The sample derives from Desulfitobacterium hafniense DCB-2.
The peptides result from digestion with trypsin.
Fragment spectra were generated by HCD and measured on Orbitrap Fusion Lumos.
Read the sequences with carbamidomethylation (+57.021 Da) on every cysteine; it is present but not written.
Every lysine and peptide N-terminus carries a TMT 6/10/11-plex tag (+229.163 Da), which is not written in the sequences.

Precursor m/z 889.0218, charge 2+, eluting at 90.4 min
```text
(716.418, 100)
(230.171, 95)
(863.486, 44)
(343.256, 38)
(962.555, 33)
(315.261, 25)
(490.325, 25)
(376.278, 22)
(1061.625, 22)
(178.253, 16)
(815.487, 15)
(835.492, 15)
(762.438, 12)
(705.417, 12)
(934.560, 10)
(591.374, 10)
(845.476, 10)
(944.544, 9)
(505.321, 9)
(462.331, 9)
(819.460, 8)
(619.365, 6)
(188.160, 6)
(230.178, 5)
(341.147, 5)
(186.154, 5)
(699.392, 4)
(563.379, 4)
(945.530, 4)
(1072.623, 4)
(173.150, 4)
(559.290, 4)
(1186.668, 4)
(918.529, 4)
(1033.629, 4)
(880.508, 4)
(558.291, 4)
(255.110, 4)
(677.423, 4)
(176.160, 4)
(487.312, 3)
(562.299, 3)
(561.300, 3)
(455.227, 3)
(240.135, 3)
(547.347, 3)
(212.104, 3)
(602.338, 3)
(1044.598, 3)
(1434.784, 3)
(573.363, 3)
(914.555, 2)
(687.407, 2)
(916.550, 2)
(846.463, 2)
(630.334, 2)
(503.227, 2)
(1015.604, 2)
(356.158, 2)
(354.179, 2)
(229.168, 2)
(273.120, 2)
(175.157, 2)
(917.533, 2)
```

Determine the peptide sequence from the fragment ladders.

At charge 2+, a precursor m/z of 889.0218 gives a neutral mass of 1776.029 Da.

Stepping through the y ions from the C-terminus, beginning from water plus a proton (19.018):
y1 376.278: +357.260 = K(+229.16)
y2 505.321: +129.043 = E
y3 619.365: +114.044 = N
y4 716.418: +97.053 = P
y5 815.487: +99.069 = V
y6 914.555: +99.068 = V
y7 1015.604: +101.049 = T
y8 1072.623: +57.019 = G
y9 1186.668: +114.045 = N
y11 1434.784: +248.116 = a gap that fits F + T (order open)
Last y ion to whole peptide (MH+): 342.25 = L/I with the terminal +229.16

We read the b series from the N-terminus, starting from a proton (1.007):
b1 343.256: +342.249 = L/I with the terminal +229.16
b2 490.325: +147.069 = F
b3 591.374: +101.049 = T
b4 705.417: +114.043 = N
b5 762.438: +57.021 = G
b6 863.486: +101.048 = T
b7 962.555: +99.069 = V
b8 1061.625: +99.070 = V

Peptide match LFTNGTVVPNEK; calc. mass 1776.019 Da. The steps do not tell L from I, so the letters chosen there are not shown by the ladders.

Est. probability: 0.99
Peak identities:
mz,ion
212.10,int(PN)
230.17,cleaved tag
255.11,int(TNG-H2O)
273.12,int(TNG)
315.26,a1
341.15,int(PNE)
343.26,b1
376.28,y1
462.33,a2
487.31,y2-H2O
490.33,b2
505.32,y2
563.38,a3
573.36,b3-H2O
591.37,b3
602.34,y3-NH3
619.37,y3
677.42,a4
687.41,b4-H2O
699.39,y4-NH3
705.42,b4
716.42,y4
762.44,b5
815.49,y5
835.49,a6
845.48,b6-H2O
846.46,b6-NH3
863.49,b6
880.51,precursor-NH3++
914.56,y6
934.56,a7
944.54,b7-H2O
945.53,b7-NH3
962.56,b7
1015.60,y7
1033.63,a8
1044.60,b8-NH3
1061.63,b8
1072.62,y8
1186.67,y9
1434.78,y11